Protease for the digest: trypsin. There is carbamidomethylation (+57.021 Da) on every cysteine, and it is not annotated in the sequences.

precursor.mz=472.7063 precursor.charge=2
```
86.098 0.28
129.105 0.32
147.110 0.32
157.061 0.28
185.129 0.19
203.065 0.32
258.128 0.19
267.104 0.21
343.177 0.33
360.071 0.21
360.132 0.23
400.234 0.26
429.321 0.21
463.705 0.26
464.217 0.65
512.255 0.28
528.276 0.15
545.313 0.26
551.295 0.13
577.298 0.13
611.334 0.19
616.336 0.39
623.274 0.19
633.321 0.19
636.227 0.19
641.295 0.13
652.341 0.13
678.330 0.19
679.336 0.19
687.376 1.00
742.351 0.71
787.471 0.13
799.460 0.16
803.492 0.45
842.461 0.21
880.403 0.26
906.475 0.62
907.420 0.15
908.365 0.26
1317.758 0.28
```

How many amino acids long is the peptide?
Peptide length = 8 residues.

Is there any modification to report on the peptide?
Yes (oxidation on M5).

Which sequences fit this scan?
SDTEM[Oxidation]FAK [fairly high]

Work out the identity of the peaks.
  147.110 y1
  512.255 y4
  641.295 y5
  742.351 y6
  203.065 b2
  577.298 y5-64
  623.274 y5-18
  463.705 p-18^2